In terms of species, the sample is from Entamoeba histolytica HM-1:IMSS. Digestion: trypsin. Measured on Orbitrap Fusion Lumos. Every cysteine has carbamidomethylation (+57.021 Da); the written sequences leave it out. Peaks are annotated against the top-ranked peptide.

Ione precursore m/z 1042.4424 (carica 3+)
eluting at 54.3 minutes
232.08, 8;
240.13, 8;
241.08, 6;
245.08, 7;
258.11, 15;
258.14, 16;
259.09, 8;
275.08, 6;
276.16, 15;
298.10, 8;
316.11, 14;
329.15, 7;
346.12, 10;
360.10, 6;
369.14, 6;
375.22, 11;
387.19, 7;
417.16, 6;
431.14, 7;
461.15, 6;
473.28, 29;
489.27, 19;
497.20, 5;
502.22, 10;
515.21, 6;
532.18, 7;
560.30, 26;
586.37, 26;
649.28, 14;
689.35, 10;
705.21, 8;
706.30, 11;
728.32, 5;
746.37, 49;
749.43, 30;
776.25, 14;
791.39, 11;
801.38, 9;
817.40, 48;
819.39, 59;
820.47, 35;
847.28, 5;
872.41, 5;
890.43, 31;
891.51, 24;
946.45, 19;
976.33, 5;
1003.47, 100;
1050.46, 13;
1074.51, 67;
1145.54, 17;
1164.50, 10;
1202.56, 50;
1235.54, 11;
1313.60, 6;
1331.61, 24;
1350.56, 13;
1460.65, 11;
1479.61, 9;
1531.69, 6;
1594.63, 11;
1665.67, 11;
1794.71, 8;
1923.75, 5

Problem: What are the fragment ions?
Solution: int AC = 232.08; b2-18 = 240.13; int EE-18 = 241.08; int ED = 245.08; int EGA = 258.11; b2 = 258.14; int EE = 259.09; int CN = 275.08; y2 = 276.16; int ADE-18 = 298.10; int ADE = 316.11; int EGAA = 329.15; int ACN = 346.12; int DED = 360.10; y3 = 375.22; b3 = 387.19; int ACNA = 417.16; int ADED = 431.14; int CNAD = 461.15; y4 = 489.27; b4 = 502.22; y5 = 560.30; b5 = 649.28; y6 = 689.35; b6 = 706.30; y7 = 746.37; a7 = 791.39; b7-18 = 801.38; y8 = 817.40; b7 = 819.39; b8-18 = 872.41; b8 = 890.43; y9 = 946.45; y10 = 1003.47; b9 = 1050.46; y11 = 1074.51; y12 = 1145.54; b10 = 1164.50; y13 = 1202.56; b11 = 1235.54; y14-18 = 1313.60; y14 = 1331.61; b12 = 1350.56; y15 = 1460.65; b13 = 1479.61; y16 = 1531.69; b14 = 1594.63; b15 = 1665.67; b16 = 1794.71; b17 = 1923.75

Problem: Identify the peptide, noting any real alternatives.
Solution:
- KEEDFGIACNADEDAEEGAAGEAGEANVEK (high)

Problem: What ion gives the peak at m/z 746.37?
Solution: The peak at m/z 746.37 comes from y7, that is, the last 7 residues (GEANVEK), charge 1+.

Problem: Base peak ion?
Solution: m/z 1003.47: y10, the last 10 residues (GEAGEANVEK), charge 1+.

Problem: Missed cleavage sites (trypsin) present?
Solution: It contains 1, located after K1.

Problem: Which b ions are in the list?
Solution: b2, b3, b4, b5, b6, b7, b8, b9, b10, b11, b12, b13, b14, b15, b16 and b17.